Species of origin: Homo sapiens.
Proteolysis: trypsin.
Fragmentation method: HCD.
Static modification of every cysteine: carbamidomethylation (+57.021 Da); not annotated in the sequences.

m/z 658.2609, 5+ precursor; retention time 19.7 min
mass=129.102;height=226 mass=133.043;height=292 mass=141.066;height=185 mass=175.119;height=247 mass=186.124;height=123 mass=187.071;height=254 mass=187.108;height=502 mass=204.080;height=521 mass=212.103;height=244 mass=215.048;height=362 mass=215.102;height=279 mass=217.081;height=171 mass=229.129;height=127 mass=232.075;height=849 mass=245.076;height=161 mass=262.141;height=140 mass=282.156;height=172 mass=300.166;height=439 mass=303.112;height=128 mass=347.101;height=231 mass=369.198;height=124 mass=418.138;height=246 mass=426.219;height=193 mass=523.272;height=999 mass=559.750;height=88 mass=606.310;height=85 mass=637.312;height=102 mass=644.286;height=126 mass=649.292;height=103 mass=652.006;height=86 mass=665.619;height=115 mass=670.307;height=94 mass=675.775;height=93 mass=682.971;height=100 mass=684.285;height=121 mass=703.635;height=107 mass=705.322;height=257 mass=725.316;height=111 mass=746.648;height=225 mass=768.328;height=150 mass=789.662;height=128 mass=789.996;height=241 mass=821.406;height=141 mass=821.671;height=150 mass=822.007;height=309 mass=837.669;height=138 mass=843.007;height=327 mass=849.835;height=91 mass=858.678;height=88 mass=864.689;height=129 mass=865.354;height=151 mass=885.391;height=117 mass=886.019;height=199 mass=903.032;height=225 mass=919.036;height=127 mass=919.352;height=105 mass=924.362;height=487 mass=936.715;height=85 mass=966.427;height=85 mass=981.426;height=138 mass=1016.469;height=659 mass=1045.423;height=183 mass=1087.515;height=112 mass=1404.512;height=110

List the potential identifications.
ACADVDECEENPRVCDQGHCTNM[Oxidation]PGGHR (confidence 99%)

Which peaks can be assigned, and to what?
175.119 -> y1 | 369.198 -> y3 | 426.219 -> y4 | 523.272 -> y5 | 262.141 -> y5++ | 670.307 -> y6 | 885.391 -> y8 | 1045.423 -> y9 | 684.285 -> y12++ | 665.619 -> y17+++ | 703.635 -> y18+++ | 746.648 -> y19+++ | 789.662 -> y20+++ | 843.007 -> y21+++ | 886.019 -> y22+++ | 924.362 -> y23+++ | 232.075 -> b2 | 303.112 -> b3 | 418.138 -> b4 | 606.310 -> y6-CH4SO | 981.426 -> y9-CH4SO | 675.775 -> y12-NH3++ | 204.080 -> a2 | 187.071 -> int(AD) | 187.108 -> int(DV-CO) | 212.103 -> int(NP) | 215.102 -> int(DV) | 217.081 -> int(DE-CO) | 245.076 -> int(DE) | 347.101 -> int(CAD) | 133.043 -> imm. C(cam) | 789.996 -> y20+++ 13C